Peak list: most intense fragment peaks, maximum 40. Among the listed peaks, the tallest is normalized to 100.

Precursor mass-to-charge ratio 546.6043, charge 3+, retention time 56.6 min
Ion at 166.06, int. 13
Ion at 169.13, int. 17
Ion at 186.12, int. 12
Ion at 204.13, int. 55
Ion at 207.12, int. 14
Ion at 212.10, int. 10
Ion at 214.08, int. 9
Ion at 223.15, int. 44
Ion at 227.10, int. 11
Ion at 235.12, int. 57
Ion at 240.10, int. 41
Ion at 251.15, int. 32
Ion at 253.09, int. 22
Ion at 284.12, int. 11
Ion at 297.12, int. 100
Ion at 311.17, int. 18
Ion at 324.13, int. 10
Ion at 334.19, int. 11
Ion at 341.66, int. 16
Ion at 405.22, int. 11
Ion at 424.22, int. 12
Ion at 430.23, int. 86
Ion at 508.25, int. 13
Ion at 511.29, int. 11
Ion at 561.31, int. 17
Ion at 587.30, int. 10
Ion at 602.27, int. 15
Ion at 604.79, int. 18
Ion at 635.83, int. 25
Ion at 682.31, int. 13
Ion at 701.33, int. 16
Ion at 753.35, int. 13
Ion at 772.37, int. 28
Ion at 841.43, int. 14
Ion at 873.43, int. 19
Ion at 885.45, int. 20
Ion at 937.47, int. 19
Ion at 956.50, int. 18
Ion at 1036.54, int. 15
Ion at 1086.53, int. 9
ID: [-17.0265]-QQGAPHVALAHDPEGK
Conf.: 99%
Chemical formula: C71H108N22O23; Error: -2.9 ppm; Taxon: Ruegeria pomeroyi; Observed mass: 1636.791 Da
Ion assignments: y2-H2O = 186.12, y2 = 204.13, int(PH-CO) = 207.12, a2 = 212.10, int(PE) = 227.10, int(PH) = 235.12, b2 = 240.10, int(HD) = 253.09, int(PEG) = 284.12, b3 = 297.12, int(AHD) = 324.13, int(PHV) = 334.19, y6 2+ = 341.66, int(APHV) = 405.22, y4 = 430.23, y11 2+ = 587.30, b6 = 602.27, b12 2+ = 604.79, y12 2+ = 635.83, y6 = 682.31, b7 = 701.33, y7 = 753.35, b8 = 772.37, b9 = 885.45, y9 = 937.47, b10 = 956.50, y10 = 1036.54

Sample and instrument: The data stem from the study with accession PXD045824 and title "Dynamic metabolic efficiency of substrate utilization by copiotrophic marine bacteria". Species in the dataset: Alteromonas macleodii and Ruegeria pomeroyi DSS-3. Recorded for this sample: strain: DSS-3; material: cells; medium: acetate. Proteins were digested with trypsin. Note that the instrument was Orbitrap Fusion.